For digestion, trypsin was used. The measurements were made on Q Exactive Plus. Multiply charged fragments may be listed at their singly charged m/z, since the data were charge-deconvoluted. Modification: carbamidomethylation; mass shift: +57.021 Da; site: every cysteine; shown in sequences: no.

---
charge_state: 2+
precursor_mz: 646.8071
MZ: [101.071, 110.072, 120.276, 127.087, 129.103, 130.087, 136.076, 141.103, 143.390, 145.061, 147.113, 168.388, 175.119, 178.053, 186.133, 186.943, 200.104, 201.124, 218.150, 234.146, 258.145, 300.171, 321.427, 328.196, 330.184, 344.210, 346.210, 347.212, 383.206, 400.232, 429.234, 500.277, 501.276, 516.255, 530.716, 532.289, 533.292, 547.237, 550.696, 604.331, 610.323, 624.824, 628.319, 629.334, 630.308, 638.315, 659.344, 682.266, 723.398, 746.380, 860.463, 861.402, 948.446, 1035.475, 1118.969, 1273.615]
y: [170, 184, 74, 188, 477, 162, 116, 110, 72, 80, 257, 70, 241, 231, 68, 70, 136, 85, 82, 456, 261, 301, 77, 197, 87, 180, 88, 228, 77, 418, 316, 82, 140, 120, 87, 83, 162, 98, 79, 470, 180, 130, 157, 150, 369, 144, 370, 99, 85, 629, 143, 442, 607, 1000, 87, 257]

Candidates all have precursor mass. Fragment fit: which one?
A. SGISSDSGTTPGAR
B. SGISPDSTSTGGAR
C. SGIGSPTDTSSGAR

Pick A, SGISSDSGTTPGAR. Count of matched b and y ions: 11 for A, 5 for B and 4 for C.

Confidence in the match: 0.99
Ion assignments: b2 (145.061), y1 (175.119), b3 (258.145), y4-NH3 (383.206), y4 (400.232), y5 (501.276), b6 (547.237), y7 (659.344), y8 (746.380), y9 (861.402), y10 (948.446), y11 (1035.475)